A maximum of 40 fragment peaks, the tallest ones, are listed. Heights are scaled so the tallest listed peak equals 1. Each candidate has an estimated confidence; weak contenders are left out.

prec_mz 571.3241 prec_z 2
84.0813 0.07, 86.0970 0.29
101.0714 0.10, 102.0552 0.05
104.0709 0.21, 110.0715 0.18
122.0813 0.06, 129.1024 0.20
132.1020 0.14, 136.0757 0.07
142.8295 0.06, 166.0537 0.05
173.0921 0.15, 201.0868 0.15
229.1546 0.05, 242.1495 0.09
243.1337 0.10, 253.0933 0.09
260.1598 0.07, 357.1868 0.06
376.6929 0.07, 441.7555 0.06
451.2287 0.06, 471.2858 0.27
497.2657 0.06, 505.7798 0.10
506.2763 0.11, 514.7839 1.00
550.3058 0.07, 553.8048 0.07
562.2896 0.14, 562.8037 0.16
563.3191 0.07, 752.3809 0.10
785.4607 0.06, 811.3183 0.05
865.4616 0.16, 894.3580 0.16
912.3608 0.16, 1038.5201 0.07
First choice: AERQRQIQL
ID confidence: 0.99
Other contenders: none found
Theoretical neutral mass: 1140.6364 Da; Mass error: -2.4 ppm; Cleavages seen: 4 of 8; From protein: Hepatocyte growth factor-regulated tyrosine kinase substrate (HGS, O14964); Protein's organism: Homo sapiens; Residues whose order the peaks leave open: A1-E2, Q4-I7
Assigned peaks: 86.0970: immonium L/I | 471.2858: y7(2+) | 562.8037: precursor-NH3(2+) | 865.4616: b7-NH3 | 201.0868: b2 | 173.0921: a2 | 132.1020: y1 | 505.7798: b8(2+) | 752.3809: b6-NH3 | 101.0714: immonium Q | 243.1337: y2-NH3 | 242.1495: y2-H2O | 376.6929: b6-NH3(2+) | 260.1598: y2 | 497.2657: b8-NH3(2+) | 785.4607: y6 | 441.7555: b7(2+) | 357.1868: b3 | 102.0552: immonium E

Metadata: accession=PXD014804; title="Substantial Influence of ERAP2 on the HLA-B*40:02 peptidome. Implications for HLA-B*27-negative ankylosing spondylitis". Sample source (organism): Homo sapiens. Conditions of this sample: strain: HMy2.C1R transfected with HLA-B*40:02; material: B lymphoblastoid cells; extract: HLA class I-bound peptides (W6/32 immunoaffinity, acid elution). No protease digestion was performed before the peptides were measured. Run on Q Exactive, fragmented with HCD.